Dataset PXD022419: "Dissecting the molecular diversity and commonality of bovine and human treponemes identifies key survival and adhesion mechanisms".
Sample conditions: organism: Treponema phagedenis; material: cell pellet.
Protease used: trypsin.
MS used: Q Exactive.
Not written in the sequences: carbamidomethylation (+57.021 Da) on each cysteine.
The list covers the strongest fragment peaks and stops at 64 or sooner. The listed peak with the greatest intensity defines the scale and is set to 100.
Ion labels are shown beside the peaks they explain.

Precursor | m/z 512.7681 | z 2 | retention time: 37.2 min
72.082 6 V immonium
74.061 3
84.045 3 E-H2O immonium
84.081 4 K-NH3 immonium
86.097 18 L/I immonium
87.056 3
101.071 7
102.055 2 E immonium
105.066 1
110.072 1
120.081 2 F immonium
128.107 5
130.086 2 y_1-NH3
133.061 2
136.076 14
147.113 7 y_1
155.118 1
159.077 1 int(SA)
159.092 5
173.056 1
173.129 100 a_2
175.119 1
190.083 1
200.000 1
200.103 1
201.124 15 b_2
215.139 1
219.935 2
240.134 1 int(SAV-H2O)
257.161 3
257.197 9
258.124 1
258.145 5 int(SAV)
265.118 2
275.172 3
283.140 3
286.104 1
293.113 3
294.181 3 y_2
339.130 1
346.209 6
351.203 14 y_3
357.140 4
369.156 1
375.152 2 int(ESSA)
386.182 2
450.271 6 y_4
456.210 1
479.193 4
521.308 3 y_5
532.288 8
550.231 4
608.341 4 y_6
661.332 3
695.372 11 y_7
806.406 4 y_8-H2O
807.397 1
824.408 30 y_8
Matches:
1) SIESSAVGFK 99%
Modifications: none
Elemental formula: C45H73N11O16
Intensity explained: 68%
Bond coverage: 8 of 9